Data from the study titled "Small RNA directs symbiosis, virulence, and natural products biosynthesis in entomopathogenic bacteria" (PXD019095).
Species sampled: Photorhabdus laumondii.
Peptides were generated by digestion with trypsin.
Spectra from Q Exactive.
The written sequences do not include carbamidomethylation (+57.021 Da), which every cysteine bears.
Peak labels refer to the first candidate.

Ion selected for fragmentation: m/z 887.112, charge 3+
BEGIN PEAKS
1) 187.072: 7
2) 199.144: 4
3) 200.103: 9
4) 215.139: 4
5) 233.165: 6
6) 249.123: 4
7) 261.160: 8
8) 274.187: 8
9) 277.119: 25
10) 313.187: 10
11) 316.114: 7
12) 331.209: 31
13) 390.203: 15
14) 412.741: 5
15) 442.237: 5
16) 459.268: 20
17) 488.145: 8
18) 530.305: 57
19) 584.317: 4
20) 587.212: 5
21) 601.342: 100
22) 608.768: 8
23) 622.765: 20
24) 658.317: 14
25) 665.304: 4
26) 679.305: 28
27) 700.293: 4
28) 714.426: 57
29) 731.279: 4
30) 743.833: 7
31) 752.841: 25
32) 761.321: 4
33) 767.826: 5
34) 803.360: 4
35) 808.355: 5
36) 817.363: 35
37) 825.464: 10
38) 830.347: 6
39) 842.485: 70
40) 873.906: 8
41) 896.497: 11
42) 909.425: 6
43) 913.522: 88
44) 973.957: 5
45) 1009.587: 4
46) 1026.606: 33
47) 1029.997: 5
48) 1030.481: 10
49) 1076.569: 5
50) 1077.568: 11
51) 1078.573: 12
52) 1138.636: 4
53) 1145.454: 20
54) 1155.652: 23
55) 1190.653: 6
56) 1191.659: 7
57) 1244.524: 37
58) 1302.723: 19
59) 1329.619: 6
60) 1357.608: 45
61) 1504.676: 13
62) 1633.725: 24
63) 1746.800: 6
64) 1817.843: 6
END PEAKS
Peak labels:
m/z 187.072: b2
m/z 200.103: int(AQ)
m/z 233.165: int(LF-CO)
m/z 249.123: int(FE-CO)
m/z 261.160: int(LF)
m/z 274.187: y2
m/z 277.119: int(FE)
m/z 313.187: int(IAQ)
m/z 316.114: b3
m/z 331.209: y3
m/z 390.203: int(LFE)
m/z 442.237: y4-NH3
m/z 459.268: y4
m/z 488.145: int(PCDD)
m/z 530.305: y5
m/z 584.317: y6-NH3
m/z 587.212: int(PCDDV)
m/z 601.342: y6
m/z 622.765: b11++
m/z 658.317: b6
m/z 679.305: b12++
m/z 700.293: int(PCDDVL)
m/z 714.426: y7
m/z 743.833: b13-H2O++
m/z 752.841: b13++
m/z 808.355: b14-H2O++
m/z 817.363: b14++
m/z 825.464: y8-NH3
m/z 842.485: y8
m/z 873.906: b15++
m/z 896.497: y9-NH3
m/z 909.425: b16++
m/z 913.522: y9
m/z 1009.587: y10-NH3
m/z 1026.606: y10
m/z 1029.997: b18++
m/z 1145.454: b10
m/z 1155.652: y11
m/z 1244.524: b11
m/z 1302.723: y12
m/z 1329.619: a12
m/z 1357.608: b12
m/z 1504.676: b13
m/z 1633.725: b14
m/z 1746.800: b15
m/z 1817.843: b16
Best candidate: GEEVSRPCDDVLFEIAQLAAQGVR 99%
Chemical formula: C113H183N33O39S | Matched intensity: 90% | Bond coverage: 16 of 23 | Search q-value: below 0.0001 | Protein: tRNA-2-methylthio-N(6)-dimethylallyladenosine synthase (miaB, Q7MB63) | Location: 173-196 | Organism: Photorhabdus laumondii